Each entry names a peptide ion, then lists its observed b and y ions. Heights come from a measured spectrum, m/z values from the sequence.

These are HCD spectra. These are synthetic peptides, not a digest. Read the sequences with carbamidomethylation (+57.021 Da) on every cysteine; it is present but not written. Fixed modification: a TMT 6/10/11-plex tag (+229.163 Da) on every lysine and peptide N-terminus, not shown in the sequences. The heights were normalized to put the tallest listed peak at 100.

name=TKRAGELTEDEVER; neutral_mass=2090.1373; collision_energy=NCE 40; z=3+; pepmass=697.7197
MZ;RelativeIntensity;Ion
175.119;100.00;y1
304.162;6.00;y2
403.230;25.00;y3
422.792;9.00;b3(2+)
532.273;50.98;y4
551.343;15.00;b6(2+)
647.299;10.00;y5
658.409;6.00;b8(2+)
722.930;6.00;b9(2+)
780.443;83.98;b10(2+)
844.965;24.00;b11(2+)
877.390;7.00;y7
894.499;6.00;b12(2+)
990.474;7.00;y8
1176.538;5.00;y10
1247.575;5.00;y11
$$$$

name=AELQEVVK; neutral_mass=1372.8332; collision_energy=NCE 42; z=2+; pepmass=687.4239
MZ;RelativeIntensity;Ion
301.207;49.00;b1
376.276;77.00;y1
430.250;100.00;b2
475.344;47.00;y2
543.334;40.99;b3
574.413;31.01;y3
671.393;48.00;b4
703.455;21.00;y4
800.435;79.00;b5
831.514;16.00;y5
899.504;35.01;b6
944.598;12.00;y6
998.572;12.00;b7
1073.640;7.00;y7
$$$$

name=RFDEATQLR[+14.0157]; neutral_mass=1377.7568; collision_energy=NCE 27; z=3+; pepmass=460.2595
MZ;RelativeIntensity;Ion
189.135;17.00;y1
193.639;4.00;b1(2+)
266.166;2.00;y4(2+)
267.173;2.00;b2(2+)
302.219;7.00;y2
324.687;100.00;b3(2+)
389.208;15.00;b4(2+)
424.727;6.00;b5(2+)
430.277;7.00;y3
475.251;5.00;b6(2+)
531.325;14.00;y4
539.280;20.00;b7(2+)
595.822;12.00;b8(2+)
602.362;13.00;y5
731.405;28.00;y6
$$$$

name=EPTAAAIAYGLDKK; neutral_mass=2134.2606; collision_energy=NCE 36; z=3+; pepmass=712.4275
MZ;RelativeIntensity;Ion
359.213;100.00;b1
367.270;72.02;y2(2+)
376.276;16.00;y1
424.784;6.00;y3(2+)
456.266;4.00;b2
481.326;6.00;y4(2+)
509.837;17.00;y5(2+)
557.313;6.00;b3
591.368;18.99;y6(2+)
626.887;18.01;y7(2+)
628.350;15.00;b4
683.429;9.00;y8(2+)
699.387;23.00;b5
718.948;8.00;y9(2+)
733.534;20.00;y2
754.466;7.00;y10(2+)
770.425;39.99;b6
789.985;7.00;y11(2+)
840.508;3.00;y12(2+)
848.561;8.00;y3
883.509;13.00;b7
889.035;37.99;y13(2+)
954.546;12.00;b8
961.645;4.00;y4
1018.666;16.00;y5
1117.609;3.00;b9
1174.631;2.00;b10
1181.729;12.00;y6
1252.767;13.00;y7
1365.851;3.00;y8
1402.742;4.00;b12
1436.888;2.00;y9
$$$$

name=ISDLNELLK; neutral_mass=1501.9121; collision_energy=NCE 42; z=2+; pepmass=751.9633
MZ;RelativeIntensity;Ion
343.254;56.98;b1
376.276;89.99;y1
430.286;18.99;b2
489.360;39.99;y2
545.313;100.00;b3
602.444;22.00;y3
658.397;16.00;b4
731.486;8.00;y4
772.440;24.00;b5
845.529;9.00;y5
901.483;39.99;b6
958.613;12.00;y6
1014.567;18.01;b7
1073.640;3.00;y7
1127.651;7.00;b8
1160.672;10.00;y8
$$$$

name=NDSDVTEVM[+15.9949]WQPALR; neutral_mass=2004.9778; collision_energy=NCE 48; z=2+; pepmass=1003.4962
MZ;RelativeIntensity;Ion
175.119;60.01;y1
288.203;7.00;y2
344.213;28.00;b1
359.240;2.00;y3
456.293;29.00;y4
459.240;56.01;b2
546.272;12.00;b3
584.352;5.00;y5
661.299;100.00;b4
760.367;21.00;b5
770.431;6.00;y6
861.415;13.00;b6
990.458;18.01;b7
1089.526;3.00;b8
$$$$

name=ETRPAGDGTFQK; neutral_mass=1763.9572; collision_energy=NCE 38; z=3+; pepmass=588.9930
MZ;RelativeIntensity;Ion
308.684;13.00;b3(2+)
326.205;2.00;y3(2+)
359.213;12.00;b1
376.276;27.00;y1
421.240;1.00;b6(2+)
460.260;3.00;b2
478.754;100.00;b7(2+)
504.334;22.00;y2
507.264;3.00;b8(2+)
526.782;1.00;y8(2+)
557.788;5.00;b9(2+)
575.309;6.00;y9(2+)
616.362;4.00;b3
631.322;5.00;b10(2+)
651.403;16.00;y3
653.359;3.00;y10(2+)
695.352;8.00;b11(2+)
703.883;18.01;y11(2+)
752.450;4.00;y4
809.472;37.01;y5
924.499;1.00;y6
956.500;4.00;b7
981.520;3.00;y7
1114.569;1.00;b9
1149.610;4.00;y9
1261.637;2.00;b10
1389.696;1.00;b11
$$$$